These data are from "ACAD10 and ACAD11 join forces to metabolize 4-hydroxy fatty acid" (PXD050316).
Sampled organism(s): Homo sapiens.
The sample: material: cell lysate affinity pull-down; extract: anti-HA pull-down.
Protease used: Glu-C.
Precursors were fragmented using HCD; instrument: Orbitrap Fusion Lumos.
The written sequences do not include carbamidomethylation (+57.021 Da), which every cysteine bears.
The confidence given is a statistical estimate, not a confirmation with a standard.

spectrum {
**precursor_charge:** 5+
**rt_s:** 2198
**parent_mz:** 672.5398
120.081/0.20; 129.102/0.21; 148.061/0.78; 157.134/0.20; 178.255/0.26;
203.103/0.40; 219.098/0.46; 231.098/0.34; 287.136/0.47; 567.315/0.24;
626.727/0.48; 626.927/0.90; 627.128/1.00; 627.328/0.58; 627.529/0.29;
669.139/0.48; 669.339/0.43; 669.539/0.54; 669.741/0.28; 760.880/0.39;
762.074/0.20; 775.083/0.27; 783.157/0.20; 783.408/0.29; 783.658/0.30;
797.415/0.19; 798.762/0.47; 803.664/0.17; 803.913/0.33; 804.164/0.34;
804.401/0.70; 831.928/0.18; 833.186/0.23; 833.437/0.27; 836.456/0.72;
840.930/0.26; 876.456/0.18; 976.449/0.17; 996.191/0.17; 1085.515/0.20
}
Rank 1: GGDPEEKGVDRLLGLGSASGSVGRVAMSREDKE
Estimated probability: 60%
Not ruled out: something else (40%)
Fragment assignments:
* 148.061 = y1
* 626.727 = y30^5+
* 626.927 = y30^5+ M+1
* 627.128 = y30^5+ M+2
* 627.328 = y30^5+ M+3
* 669.139 = parent-NH3^5+
* 669.339 = parent-NH3^5+ M+1
* 669.539 = parent-NH3^5+ M+2
* 669.741 = parent-NH3^5+ M+3
* 760.880 = y14^2+
* 797.415 = b16^2+
* 798.762 = b25^3+
* 804.401 = y15^2+
* 831.928 = b17-H2O^2+
* 840.930 = b17^2+
* 876.456 = b18^2+